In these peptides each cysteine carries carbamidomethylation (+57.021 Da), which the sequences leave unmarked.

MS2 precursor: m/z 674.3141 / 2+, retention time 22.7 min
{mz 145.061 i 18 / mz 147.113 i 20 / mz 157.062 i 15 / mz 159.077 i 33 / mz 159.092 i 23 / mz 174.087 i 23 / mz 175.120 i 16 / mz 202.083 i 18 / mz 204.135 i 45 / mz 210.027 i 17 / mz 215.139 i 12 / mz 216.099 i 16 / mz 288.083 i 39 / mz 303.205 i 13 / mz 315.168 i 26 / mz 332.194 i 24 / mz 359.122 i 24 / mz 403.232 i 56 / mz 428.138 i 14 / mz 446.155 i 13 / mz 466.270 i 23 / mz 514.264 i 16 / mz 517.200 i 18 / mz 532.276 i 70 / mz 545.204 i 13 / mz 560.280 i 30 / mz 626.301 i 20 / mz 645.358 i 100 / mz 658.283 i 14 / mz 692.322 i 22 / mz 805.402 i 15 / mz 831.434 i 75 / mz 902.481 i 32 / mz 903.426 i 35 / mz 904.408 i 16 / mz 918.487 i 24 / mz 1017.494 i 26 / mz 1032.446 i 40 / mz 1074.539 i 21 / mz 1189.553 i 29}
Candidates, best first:
1. ASN[Deamidated]GDAWIEAQGK | confident, 99%
PTMs: deamidation on N3
Elemental formula: C57H86N16O22
Bond coverage: 11 of 12
Neutral mass: 1346.614 Da
Annotation: 147.113 y1, 159.077 b2, 159.092 Imm-W, 204.135 y2, 288.083 int N[Deamidated]GD, 315.168 y3-17, 332.194 y3, 359.122 int N[Deamidated]GDA, 403.232 y4, 428.138 b5-18, 446.155 b5, 514.264 y5-18, 532.276 y5, 645.358 y6, 831.434 y7, 902.481 y8, 1017.494 y9, 1074.539 y10, 1189.553 y11

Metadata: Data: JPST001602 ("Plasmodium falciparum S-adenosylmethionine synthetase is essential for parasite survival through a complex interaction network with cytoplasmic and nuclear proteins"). Sample details: organism: Plasmodium falciparum; strain: NF54; extract: streptavidin pull-down of biotinylated proteins; method: nanoLC-MS/MS Orbitrap Exploris 480 DDA positive mode. For digestion, trypsin was used. Dissociation method: HCD.